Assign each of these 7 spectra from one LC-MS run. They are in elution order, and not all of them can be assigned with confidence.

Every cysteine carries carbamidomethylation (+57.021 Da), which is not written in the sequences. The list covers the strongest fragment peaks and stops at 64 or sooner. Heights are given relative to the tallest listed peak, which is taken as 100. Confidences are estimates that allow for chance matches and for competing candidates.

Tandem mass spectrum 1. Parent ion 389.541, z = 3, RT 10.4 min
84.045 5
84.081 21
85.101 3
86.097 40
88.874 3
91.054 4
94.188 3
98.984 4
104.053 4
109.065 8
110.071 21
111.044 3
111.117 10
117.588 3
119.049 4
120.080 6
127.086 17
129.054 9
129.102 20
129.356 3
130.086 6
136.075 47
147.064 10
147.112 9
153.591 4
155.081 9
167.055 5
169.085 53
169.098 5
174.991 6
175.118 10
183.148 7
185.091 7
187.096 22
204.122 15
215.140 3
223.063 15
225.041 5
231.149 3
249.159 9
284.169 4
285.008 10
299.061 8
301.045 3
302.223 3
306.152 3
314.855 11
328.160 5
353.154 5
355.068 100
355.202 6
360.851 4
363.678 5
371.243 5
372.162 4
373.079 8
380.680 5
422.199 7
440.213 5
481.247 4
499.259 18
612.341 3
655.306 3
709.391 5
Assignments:
m/z 147.112: y1
m/z 284.169: y2
m/z 499.259: y5
m/z 612.341: y6
m/z 709.391: y7
m/z 355.202: y7++
m/z 155.081: b2
m/z 129.102: y1-H2O
m/z 130.086: y1-NH3
m/z 481.247: y5-H2O
m/z 440.213: b5-H2O
m/z 127.086: a2
m/z 353.154: int. GTGH
m/z 84.081: imm. K-NH3
m/z 86.097: imm. L/I
m/z 110.071: imm. H
Suggested sequence: GPTTTPIGTGHK - very high, 99%
PTMs: none | Calculated mass: 1165.6091 Da | Share of listed intensity explained: 29% | Bond coverage: 6 of 11 | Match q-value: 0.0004 | Measured neutral mass: 1165.601 Da

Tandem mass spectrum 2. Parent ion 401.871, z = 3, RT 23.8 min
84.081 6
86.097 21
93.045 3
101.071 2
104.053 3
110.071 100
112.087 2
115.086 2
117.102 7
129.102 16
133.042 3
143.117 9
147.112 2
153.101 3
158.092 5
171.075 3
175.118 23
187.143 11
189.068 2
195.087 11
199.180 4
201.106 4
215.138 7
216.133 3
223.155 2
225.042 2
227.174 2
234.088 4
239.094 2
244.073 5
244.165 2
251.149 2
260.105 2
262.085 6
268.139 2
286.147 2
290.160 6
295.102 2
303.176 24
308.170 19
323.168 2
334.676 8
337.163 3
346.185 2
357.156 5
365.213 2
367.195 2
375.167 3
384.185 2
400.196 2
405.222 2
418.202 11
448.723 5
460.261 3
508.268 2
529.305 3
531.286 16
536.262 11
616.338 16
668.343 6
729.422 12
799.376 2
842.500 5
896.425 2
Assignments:
m/z 175.118: y1
m/z 303.176: y3
m/z 418.202: y4
m/z 531.286: y5
m/z 668.343: y6
m/z 334.676: y6++
m/z 799.376: y7
m/z 400.196: y7++
m/z 448.723: y8++
m/z 195.087: b2
m/z 308.170: b3
m/z 405.222: b4
m/z 536.262: b5
m/z 337.163: b6++
m/z 158.092: y1-NH3
m/z 286.147: y3-NH3
m/z 290.160: b3-H2O
m/z 508.268: a5
m/z 223.155: int. HL-CO
m/z 251.149: int. HL
m/z 86.097: imm. L/I
m/z 104.053: imm. M
m/z 110.071: imm. H
m/z 112.087: imm. R-NH3
Suggested sequence: HGIPMHLDGAR - very high, 99%
PTMs: none | Calculated mass: 1202.5979 Da | Share of listed intensity explained: 62% | Bond coverage: 8 of 10 | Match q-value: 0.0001 | Measured neutral mass: 1202.591 Da
Likely co-fragmented peptide: VCTLLSKPER (3+, m/z 401.55): b2 260.105, y4 529.305, y5 616.338, y6 729.422, y7 842.500

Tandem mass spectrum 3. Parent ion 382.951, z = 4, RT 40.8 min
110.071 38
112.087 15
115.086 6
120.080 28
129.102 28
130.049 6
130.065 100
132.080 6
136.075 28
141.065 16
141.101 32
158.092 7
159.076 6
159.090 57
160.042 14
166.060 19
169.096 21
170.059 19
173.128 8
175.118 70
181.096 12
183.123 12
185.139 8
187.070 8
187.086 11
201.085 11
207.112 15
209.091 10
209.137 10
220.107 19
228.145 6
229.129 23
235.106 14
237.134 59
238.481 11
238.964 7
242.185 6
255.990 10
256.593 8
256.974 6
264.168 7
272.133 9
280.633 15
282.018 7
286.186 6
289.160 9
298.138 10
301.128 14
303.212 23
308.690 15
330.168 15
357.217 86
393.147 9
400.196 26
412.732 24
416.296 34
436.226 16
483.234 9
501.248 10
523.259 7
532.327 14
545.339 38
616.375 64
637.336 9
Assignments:
m/z 175.118: y1
m/z 303.212: y2
m/z 416.296: y3
m/z 545.339: y4
m/z 616.375: y5
m/z 308.690: y5++
m/z 357.217: y6++
m/z 238.481: y6+++
m/z 237.134: b2
m/z 400.196: b3
m/z 501.248: b4
m/z 158.092: y1-NH3
m/z 286.186: y2-NH3
m/z 264.168: y4-H2O++
m/z 412.732: y7-H2O++
m/z 483.234: b4-H2O
m/z 209.137: a2
m/z 141.101: int. PA-CO
m/z 169.096: int. PA
m/z 201.085: int. AE
m/z 242.185: int. LK
m/z 298.138: int. EPA
m/z 301.128: int. HY
m/z 110.071: imm. H
m/z 112.087: imm. R-NH3
m/z 136.075: imm. Y
m/z 159.090: imm. W
Suggested sequence: VHYTWEPAELKR - very high, 99%
PTMs: none | Calculated mass: 1527.7834 Da | Share of listed intensity explained: 58% | Bond coverage: 9 of 11 | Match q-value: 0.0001 | Measured neutral mass: 1527.775 Da

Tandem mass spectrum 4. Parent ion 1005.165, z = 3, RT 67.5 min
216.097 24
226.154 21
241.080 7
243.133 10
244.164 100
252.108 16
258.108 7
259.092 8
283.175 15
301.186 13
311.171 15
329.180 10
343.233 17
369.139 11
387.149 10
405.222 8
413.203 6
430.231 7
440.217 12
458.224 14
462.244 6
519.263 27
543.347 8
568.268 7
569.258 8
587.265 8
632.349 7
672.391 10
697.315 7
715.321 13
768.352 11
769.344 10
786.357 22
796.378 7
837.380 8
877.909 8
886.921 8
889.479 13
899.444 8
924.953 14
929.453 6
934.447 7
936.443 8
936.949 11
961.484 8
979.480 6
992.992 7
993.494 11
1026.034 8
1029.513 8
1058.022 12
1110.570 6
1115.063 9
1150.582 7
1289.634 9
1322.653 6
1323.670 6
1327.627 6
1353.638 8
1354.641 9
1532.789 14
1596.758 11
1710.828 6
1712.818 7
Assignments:
m/z 244.164: y2
m/z 343.233: y3
m/z 543.347: y5
m/z 672.391: y6
m/z 405.222: y7++
m/z 1110.570: y10
m/z 1710.828: y15
m/z 1029.513: y18++
m/z 1058.022: y19++
m/z 216.097: b3
m/z 329.180: b4
m/z 458.224: b5
m/z 587.265: b6
m/z 715.321: b7
m/z 786.357: b8
m/z 899.444: b9
m/z 226.154: y2-H2O
m/z 1322.653: y12-CH4SO
m/z 1532.789: y14-CH4SO
m/z 311.171: b4-H2O
m/z 440.217: b5-H2O
m/z 569.258: b6-H2O
m/z 697.315: b7-H2O
m/z 768.352: b8-H2O
m/z 1327.627: b25-NH3++
m/z 301.186: a4
m/z 430.231: a5
m/z 241.080: int. EE-H2O
m/z 243.133: int. LE
m/z 252.108: int. HN
m/z 258.108: int. EQ
m/z 259.092: int. EE
m/z 369.139: int. EEQ-H2O
m/z 387.149: int. EEQ
m/z 462.244: int. PIHN
Suggested sequence: AGSLEEQAIGPIHNPIEM[Oxidation]AETHETVVPK - very high, 99%
PTMs: oxidation on M18 | Calculated mass: 3012.4863 Da | Share of listed intensity explained: 64% | Bond coverage: 15 of 27 | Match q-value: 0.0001 | Measured neutral mass: 3012.473 Da

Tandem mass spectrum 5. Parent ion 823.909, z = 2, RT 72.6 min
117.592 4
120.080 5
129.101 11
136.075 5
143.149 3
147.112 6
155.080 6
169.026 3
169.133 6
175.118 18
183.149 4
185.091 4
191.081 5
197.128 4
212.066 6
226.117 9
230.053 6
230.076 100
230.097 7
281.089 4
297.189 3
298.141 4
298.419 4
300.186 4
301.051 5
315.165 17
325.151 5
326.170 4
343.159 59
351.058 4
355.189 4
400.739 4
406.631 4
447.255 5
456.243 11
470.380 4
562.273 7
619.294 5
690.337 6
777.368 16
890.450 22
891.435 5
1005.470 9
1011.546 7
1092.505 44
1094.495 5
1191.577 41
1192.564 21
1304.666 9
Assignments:
m/z 175.118: y1
m/z 562.273: y4
m/z 690.337: y5
m/z 777.368: y6
m/z 890.450: y7
m/z 1005.470: y8
m/z 1092.505: y9
m/z 1191.577: y10
m/z 1304.666: y11
m/z 230.076: b2
m/z 343.159: b3
m/z 456.243: b4
m/z 212.066: b2-H2O
m/z 325.151: b3-H2O
m/z 315.165: a3
Suggested sequence: DNLIVSDLSQCVQR - very high, 99%
PTMs: only the fixed ones | Calculated mass: 1645.8094 Da | Share of listed intensity explained: 67% | Bond coverage: 10 of 13 | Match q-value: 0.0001 | Measured neutral mass: 1645.803 Da

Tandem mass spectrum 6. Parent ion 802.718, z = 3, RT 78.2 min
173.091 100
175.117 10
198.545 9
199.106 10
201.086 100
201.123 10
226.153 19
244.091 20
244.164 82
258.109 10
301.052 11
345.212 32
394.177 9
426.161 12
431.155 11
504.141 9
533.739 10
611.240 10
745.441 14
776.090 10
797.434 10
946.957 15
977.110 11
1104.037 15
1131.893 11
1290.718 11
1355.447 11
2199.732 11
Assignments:
m/z 244.164: y2
m/z 345.212: y3
m/z 745.441: y7
m/z 1290.718: y12
m/z 201.086: b2
m/z 226.153: y2-H2O
m/z 426.161: b5-H2O
m/z 173.091: a2
m/z 199.106: int. TP
m/z 201.123: int. VT
m/z 244.091: int. AGD
m/z 258.109: int. EAG
Suggested sequence: AEAGDADAYDHEGFLVSTLVTPK - low, 60%; or another sequence or form - low, 40%
Measured neutral mass: 2405.132 Da

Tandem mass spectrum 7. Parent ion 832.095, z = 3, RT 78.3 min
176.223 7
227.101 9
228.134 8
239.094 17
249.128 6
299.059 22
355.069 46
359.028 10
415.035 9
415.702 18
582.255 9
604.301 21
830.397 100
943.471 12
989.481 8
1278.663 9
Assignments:
m/z 604.301: y6
m/z 830.397: y8
m/z 415.702: y8++
m/z 228.134: b3
m/z 1278.663: b13
m/z 227.101: int. PE
Suggested sequence: AGVTALAITDHDITTAIPEATEAGR - low, 60%; or another sequence or form - low, 40%
Measured neutral mass: 2493.263 Da

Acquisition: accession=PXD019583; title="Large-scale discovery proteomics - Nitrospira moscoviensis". Taxon: Nitrospira moscoviensis. Conditions of this sample: run type: fraction series; strain: M-1; genome: NZ_CP011801.1; material: cells; medium: NOB mineral salts medium with nitrite; setting: membrane bioreactor, steady state; extract: soluble protein fraction, high pH reversed-phase fractionated; fraction: high pH fraction 4. Enzyme used for proteolysis: trypsin. Instrument of acquisition: Q Exactive.